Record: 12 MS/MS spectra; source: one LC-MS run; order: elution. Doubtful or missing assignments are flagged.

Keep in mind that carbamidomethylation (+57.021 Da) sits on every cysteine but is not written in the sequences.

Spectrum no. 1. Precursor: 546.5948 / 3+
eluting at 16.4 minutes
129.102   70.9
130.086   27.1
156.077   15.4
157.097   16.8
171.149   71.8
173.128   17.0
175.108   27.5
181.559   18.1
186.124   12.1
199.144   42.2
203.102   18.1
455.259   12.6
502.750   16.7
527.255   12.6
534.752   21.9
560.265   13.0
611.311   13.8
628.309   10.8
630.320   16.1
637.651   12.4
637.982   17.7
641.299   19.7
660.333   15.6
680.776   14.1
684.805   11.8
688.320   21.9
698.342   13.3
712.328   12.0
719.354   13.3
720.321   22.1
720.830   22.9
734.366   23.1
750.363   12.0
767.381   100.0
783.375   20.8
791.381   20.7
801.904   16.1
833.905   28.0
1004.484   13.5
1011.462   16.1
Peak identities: 156.077 y_1, 767.381 y_6, 1011.462 y_8, 534.752 y_9(2+), 684.805 y_12(2+), 720.321 y_13(2+), 199.144 b_2, 455.259 b_5, 750.363 y_6-17, 502.750 y_9-64(2+), 688.320 y_13-64(2+), 171.149 a_2, 720.830 y_13(2+) 13C
Interpretation: VVAANDGPM(+15.99)PQTREH
Assignment confidence: 0.75
Competing matches: VVAANDGP(+15.99)MPQTREH 0.20
The site of the modification is ambiguous.
Organism: Homo sapiens

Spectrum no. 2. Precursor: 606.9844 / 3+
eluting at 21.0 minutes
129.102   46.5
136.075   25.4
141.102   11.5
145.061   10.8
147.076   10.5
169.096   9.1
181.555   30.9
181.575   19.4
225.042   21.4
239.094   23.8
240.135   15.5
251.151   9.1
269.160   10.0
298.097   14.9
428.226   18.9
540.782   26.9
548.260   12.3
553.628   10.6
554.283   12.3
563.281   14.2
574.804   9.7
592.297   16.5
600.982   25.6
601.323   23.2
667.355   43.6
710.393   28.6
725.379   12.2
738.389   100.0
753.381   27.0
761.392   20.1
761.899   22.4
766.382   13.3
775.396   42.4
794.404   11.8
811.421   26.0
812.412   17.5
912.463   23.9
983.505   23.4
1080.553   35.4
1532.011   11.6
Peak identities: 269.160 y_2, 811.421 y_7, 912.463 y_8, 983.505 y_9, 1080.553 y_10, 540.782 y_10(2+), 753.381 y_15(2+), 428.226 b_4, 667.355 b_7, 738.389 b_8, 775.396 b_16(2+), 251.151 y_2-18, 794.404 y_7-17, 766.382 b_16-18(2+), 129.102 a_2, 710.393 a_8, 600.982 p-17(3+), 141.102 internal PA-28, 169.096 internal PA, 240.135 internal PAA
Interpretation: VGRDPAAAPATGNRNTHL picked at isotope +1
Assignment confidence: 0.90
Competing matches: nothing close
Modified residues: none | Monoisotopic mass: 1816.9292 Da | Bonds covered: 8 of 17 | Organism: Homo sapiens | Order not fixed by the main ion series: V1-R3, P5-A7, G12-T16, H17-L18

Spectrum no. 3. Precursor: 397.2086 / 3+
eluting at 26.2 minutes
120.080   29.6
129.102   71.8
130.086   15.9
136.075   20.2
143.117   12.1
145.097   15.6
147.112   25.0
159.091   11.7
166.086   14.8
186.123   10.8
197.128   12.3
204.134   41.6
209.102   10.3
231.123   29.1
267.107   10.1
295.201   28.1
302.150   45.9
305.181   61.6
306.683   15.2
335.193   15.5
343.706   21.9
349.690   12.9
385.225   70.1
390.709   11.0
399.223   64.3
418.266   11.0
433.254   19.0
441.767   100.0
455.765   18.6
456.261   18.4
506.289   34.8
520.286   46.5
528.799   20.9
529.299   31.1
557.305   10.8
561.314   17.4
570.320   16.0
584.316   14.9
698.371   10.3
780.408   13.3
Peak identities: no ion series assigned
Interpretation: unknown

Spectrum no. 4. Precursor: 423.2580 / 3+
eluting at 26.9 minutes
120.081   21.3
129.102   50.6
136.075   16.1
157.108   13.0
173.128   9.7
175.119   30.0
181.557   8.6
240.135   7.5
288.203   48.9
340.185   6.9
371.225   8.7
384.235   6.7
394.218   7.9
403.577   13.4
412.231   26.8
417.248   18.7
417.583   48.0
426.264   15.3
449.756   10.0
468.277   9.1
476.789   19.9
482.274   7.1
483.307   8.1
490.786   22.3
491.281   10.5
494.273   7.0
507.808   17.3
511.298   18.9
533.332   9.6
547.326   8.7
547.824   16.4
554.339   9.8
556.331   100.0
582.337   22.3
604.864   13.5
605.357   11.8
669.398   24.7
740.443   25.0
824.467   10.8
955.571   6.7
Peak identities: 175.119 y_1, 288.203 y_2, 417.248 y_3, 507.808 y_9(2+), 556.331 y_10(2+), 371.225 y_10(3+), 412.231 b_4, 511.298 b_5, 582.337 b_6, 426.264 b_8(2+), 490.786 b_9(2+), 547.326 b_10(2+), 157.108 y_1-18, 669.398 y_5-17, 740.443 y_6-17, 547.824 y_10-17(2+), 394.218 b_4-18, 494.273 b_5-17, 482.274 b_9-17(2+), 384.235 a_4, 483.307 a_5, 554.339 a_6, 417.583 p-17(3+)
Interpretation: RPGTVALREIR
Assignment confidence: 0.99
Competing matches: nothing close
Modified residues: none | Monoisotopic mass: 1266.7521 Da | Bonds covered: 8 of 10 | Order not fixed by the main ion series: G3-T4, L7-R8

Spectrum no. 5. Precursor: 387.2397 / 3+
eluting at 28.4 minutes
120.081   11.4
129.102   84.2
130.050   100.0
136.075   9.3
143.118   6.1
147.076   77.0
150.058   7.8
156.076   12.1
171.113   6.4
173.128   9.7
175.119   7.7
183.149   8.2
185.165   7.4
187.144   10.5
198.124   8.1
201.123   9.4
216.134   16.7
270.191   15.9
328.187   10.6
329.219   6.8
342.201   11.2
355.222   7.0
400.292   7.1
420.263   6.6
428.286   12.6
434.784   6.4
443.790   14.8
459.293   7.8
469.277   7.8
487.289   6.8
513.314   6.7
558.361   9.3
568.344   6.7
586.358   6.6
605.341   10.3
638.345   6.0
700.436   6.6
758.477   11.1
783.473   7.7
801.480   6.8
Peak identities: 147.076 y_1, 216.134 b_2, 329.219 b_3, 428.286 b_4, 700.436 b_7, 801.480 b_8, 130.050 y_1-17, 342.201 y_3-17, 198.124 b_2-18, 783.473 b_8-18, 400.292 a_4, 173.128 internal SL-28, 201.123 internal SL
Interpretation: KSLVSKGTLVQ
Assignment confidence: 0.99
Competing matches: nothing close
Modified residues: none | Monoisotopic mass: 1158.6972 Da | Bonds covered: 6 of 10 | Order not fixed by the main ion series: K1-S2, S5-G7, L9-V10

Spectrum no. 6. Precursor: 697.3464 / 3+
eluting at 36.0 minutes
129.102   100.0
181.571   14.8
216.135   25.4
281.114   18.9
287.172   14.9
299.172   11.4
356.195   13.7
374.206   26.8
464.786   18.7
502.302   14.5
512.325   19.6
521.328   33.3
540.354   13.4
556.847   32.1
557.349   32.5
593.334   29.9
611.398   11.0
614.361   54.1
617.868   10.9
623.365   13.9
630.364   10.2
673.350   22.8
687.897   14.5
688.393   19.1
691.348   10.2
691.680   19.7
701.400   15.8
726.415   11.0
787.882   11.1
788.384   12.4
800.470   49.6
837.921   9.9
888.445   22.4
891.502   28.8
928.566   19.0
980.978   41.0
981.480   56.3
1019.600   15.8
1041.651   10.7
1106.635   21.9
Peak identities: 593.334 y_10(2+), 673.350 y_11(2+), 787.882 y_13(2+), 980.978 y_17(2+), 287.172 a_3, 691.348 p-17(3+), 691.680 p-17(3+) 13C, 788.384 y_13(2+) 13C, 981.480 y_17(2+) 13C
Interpretation: KGETVNDCHAEIISRRGF picked at isotope +1
Assignment confidence: 0.60
Competing matches: nothing close

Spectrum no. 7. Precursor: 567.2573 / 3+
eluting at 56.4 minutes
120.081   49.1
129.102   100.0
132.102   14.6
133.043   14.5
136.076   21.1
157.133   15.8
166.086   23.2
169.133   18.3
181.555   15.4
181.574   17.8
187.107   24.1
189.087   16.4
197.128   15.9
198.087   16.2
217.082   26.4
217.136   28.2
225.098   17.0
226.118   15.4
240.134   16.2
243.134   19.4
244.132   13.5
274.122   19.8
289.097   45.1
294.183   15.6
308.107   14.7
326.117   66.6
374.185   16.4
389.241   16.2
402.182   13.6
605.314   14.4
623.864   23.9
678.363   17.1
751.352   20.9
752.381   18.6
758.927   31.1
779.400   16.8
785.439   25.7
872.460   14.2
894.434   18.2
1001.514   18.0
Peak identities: 166.086 y_1, 678.363 y_5, 779.400 y_6, 894.434 y_7, 225.098 b_2, 120.081 immonium F, 133.043 immonium C(cam)
Interpretation: SHFTCATDTENIRF picked at isotope +1
Assignment confidence: 0.90
Competing matches: nothing close
Modified residues: only the fixed ones | Monoisotopic mass: 1697.7468 Da | Bonds covered: 5 of 13 | Order not fixed by the main ion series: S1-H2, F3-T7, E10-R13

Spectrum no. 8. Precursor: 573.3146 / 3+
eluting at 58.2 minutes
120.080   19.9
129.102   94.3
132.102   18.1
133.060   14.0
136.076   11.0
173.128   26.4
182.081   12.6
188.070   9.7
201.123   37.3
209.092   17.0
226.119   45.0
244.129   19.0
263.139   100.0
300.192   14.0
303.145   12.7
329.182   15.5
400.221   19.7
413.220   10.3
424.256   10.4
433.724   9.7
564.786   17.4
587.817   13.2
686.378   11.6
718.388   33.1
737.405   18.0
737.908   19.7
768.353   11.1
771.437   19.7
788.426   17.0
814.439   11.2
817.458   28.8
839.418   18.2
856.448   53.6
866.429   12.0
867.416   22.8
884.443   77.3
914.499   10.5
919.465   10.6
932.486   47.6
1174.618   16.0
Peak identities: 132.102 y_1, 300.192 y_3, 718.388 y_6, 817.458 y_7, 932.486 y_8, 1174.618 y_10, 587.817 y_10(2+), 737.405 y_13(2+), 244.129 b_2, 329.182 b_6(2+), 226.119 b_2-18, 120.080 immonium F, 737.908 y_13(2+) 13C
Interpretation: DKTVVNKDVFRDPAL picked at isotope +1
Assignment confidence: 0.99
Competing matches: nothing close
Modified residues: none | Monoisotopic mass: 1715.9206 Da | Bonds covered: 8 of 14 | Organism: Homo sapiens | Order not fixed by the main ion series: D1-K2, T3-V5, F10-D12, P13-A14

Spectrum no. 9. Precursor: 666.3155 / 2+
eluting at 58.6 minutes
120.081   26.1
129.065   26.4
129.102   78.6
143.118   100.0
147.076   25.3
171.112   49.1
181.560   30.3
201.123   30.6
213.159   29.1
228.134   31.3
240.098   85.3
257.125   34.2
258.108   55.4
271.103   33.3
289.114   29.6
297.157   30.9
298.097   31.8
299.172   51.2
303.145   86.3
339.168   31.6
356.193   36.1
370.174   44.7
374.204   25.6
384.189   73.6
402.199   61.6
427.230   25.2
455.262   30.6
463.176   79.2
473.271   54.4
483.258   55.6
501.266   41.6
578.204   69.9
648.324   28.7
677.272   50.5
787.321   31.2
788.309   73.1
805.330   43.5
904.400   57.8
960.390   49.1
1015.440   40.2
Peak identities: 303.145 y_2, 463.176 y_3, 578.204 y_4, 677.272 y_5, 805.330 y_6, 904.400 y_7, 171.112 b_2, 299.172 b_3, 427.230 b_4, 787.321 y_6-18, 788.309 y_6-17, 1015.440 y_8-17, 143.118 a_2, 228.134 internal QV, 257.125 internal QQ, 298.097 internal CH, 356.193 internal QQV, 455.262 internal QVQV, 120.081 immonium F
Interpretation: GLQQVQVDCHF picked at isotope +1
Assignment confidence: 0.99
Competing matches: nothing close
Modified residues: only the fixed ones | Monoisotopic mass: 1329.6136 Da | Bonds covered: 8 of 10 | Organism: Homo sapiens | Order not fixed by the main ion series: G1-L2, H10-F11

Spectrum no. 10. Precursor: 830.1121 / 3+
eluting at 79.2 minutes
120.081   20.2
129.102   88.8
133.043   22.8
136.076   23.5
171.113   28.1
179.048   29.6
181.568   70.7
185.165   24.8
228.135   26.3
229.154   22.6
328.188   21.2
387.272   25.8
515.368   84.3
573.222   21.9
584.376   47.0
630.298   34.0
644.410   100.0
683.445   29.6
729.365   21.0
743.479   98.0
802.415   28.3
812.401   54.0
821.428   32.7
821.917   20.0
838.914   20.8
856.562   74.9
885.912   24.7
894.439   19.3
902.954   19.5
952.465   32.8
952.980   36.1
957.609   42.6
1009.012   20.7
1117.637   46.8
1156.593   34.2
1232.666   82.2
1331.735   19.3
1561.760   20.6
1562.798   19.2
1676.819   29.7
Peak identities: 387.272 y_3, 515.368 y_4, 644.410 y_5, 743.479 y_6, 856.562 y_7, 957.609 y_8, 1117.637 y_9, 1232.666 y_10, 1331.735 y_11, 1676.819 y_14, 838.914 y_14(2+), 902.954 y_15(2+), 952.465 y_16(2+), 1009.012 y_17(2+), 129.102 b_2(2+), 584.376 b_5, 683.445 b_6, 1156.593 b_10, 894.439 y_15-17(2+), 228.135 internal VQ, 328.188 internal DVI, 133.043 immonium C(cam)
Interpretation: KKDVIVQDDDVDCTLVEKRVL picked at isotope +1
Assignment confidence: 0.99
Competing matches: nothing close
Modified residues: only the fixed ones | Monoisotopic mass: 2486.3050 Da | Bonds covered: 14 of 20 | Organism: Homo sapiens | Order not fixed by the main ion series: D3-V4, R19-L21

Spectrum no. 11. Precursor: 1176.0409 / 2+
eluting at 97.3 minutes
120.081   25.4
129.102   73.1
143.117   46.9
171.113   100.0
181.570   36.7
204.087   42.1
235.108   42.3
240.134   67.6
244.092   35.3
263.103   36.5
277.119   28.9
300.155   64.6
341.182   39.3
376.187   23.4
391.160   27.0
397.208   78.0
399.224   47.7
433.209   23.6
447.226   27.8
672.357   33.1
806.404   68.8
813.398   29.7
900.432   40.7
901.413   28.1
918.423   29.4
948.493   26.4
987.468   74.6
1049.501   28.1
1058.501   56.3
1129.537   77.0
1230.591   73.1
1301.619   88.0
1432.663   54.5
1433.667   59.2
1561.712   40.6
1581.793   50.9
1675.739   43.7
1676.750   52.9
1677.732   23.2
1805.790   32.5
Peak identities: 397.208 y_3, 813.398 y_7, 900.432 y_8, 987.468 y_9, 1058.501 y_10, 1129.537 y_11, 1230.591 y_12, 1301.619 y_13, 1432.663 y_14, 1561.712 y_15, 1675.739 y_16, 171.113 b_2, 399.224 b_4, 918.423 b_8, 143.117 a_2, 235.108 internal DF-28, 244.092 internal EN, 263.103 internal DF, 277.119 internal FE, 300.155 internal ALD, 376.187 internal LDF, 391.160 internal FEN, 447.226 internal ALDF, 120.081 immonium F, 1433.667 y_14 13C, 1676.750 y_16 13C
Interpretation: VALDFENEMATAASSSSLEKSY picked at isotope +1
Assignment confidence: 0.99
Competing matches: nothing close
Modified residues: none | Monoisotopic mass: 2349.0682 Da | Bonds covered: 13 of 21 | Order not fixed by the main ion series: V1-A2, L3-D4, F5-E6, S16-E19, K20-Y22

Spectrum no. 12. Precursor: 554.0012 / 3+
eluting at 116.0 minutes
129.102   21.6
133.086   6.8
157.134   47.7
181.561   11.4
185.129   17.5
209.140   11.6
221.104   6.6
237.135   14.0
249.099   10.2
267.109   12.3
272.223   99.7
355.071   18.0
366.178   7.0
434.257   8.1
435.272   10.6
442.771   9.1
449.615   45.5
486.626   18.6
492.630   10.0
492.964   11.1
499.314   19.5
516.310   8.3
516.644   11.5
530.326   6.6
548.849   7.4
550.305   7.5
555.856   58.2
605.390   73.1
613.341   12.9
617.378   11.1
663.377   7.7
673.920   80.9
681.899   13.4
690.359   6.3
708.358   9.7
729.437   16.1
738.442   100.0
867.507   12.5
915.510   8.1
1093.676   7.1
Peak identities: 442.771 y_7(2+), 499.314 y_8(2+), 555.856 y_9(2+), 605.390 y_10(2+), 673.920 y_11(2+), 449.615 y_11(3+), 738.442 y_12(2+), 492.630 y_12(3+), 530.326 y_13(3+), 185.129 b_2, 550.305 b_5, 867.507 y_7-17, 434.257 y_7-17(2+), 1093.676 y_9-17, 729.437 y_12-18(2+), 157.134 a_2, 209.140 internal HV-28, 237.135 internal HV, 249.099 internal EH-18, 267.109 internal EH, 366.178 internal EHV, 492.964 y_12(3+) 13C
Interpretation: AIEHVIIPRIERTL
Assignment confidence: 0.90
Competing matches: nothing close
Modified residues: none | Monoisotopic mass: 1658.9832 Da | Bonds covered: 7 of 13 | Organism: Homo sapiens | Order not fixed by the main ion series: P8-L14

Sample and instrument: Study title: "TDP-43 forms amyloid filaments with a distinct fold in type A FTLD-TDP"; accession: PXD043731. organism=Homo sapiens. Protein cleavage by chymotrypsin. Acquisition details: instrument Orbitrap Eclipse, fragmentation HCD.